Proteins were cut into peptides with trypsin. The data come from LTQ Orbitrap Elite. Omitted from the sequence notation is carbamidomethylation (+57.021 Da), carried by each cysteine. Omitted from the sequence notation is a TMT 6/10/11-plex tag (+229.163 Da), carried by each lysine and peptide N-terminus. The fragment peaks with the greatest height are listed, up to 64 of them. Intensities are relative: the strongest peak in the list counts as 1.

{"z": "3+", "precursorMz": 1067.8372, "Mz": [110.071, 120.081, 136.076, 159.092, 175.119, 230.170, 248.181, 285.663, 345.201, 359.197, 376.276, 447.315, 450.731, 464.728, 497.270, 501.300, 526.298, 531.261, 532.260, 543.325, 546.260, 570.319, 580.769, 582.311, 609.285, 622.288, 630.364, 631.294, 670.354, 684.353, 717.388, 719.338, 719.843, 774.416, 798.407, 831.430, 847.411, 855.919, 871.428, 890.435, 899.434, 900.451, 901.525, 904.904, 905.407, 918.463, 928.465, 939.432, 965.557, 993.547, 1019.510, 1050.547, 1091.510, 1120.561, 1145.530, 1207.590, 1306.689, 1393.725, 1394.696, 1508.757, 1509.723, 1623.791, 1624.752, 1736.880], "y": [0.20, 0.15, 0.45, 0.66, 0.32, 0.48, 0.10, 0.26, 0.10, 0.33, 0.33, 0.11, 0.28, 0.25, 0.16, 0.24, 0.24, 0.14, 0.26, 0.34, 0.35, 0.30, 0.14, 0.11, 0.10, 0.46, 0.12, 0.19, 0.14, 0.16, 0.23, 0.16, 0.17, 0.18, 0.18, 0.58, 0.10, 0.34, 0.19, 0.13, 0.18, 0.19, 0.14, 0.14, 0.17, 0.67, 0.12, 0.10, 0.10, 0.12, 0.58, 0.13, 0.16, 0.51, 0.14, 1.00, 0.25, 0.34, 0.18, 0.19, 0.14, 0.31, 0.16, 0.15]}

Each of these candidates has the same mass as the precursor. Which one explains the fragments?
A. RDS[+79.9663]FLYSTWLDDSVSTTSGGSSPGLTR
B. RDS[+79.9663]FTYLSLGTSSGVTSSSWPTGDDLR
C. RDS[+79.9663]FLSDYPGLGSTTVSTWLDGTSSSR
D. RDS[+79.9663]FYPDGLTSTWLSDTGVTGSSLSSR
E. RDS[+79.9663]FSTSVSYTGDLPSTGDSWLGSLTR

A. Ion types: b and y; matched: 15 for A, 3 for B, 4 for C, 2 for D and 2 for E.

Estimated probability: 0.99
Fragment ions:
120.08,immonium F
136.08,immonium Y
159.09,immonium W
175.12,y1
230.17,tag ion
285.66,b3-H3PO4^2
359.20,y7^2
450.73,y10-H2O^2
464.73,b5^2
497.27,b6-H3PO4^2
501.30,b2
526.30,y5-NH3
543.33,y5
546.26,b6^2
570.32,b3-H3PO4
580.77,b7-H2O^2
631.29,b8-H2O^2
684.35,b9-H3PO4^2
717.39,y7
774.42,y8
798.41,b11-H3PO4^2
831.43,y9
855.92,b12-H3PO4^2
899.43,b13-H3PO4^2
900.45,y10-H2O
904.90,b12^2
905.41,b12^2 iso1
918.46,y10
1019.51,y11
1091.51,b6
1120.56,y12
1207.59,y13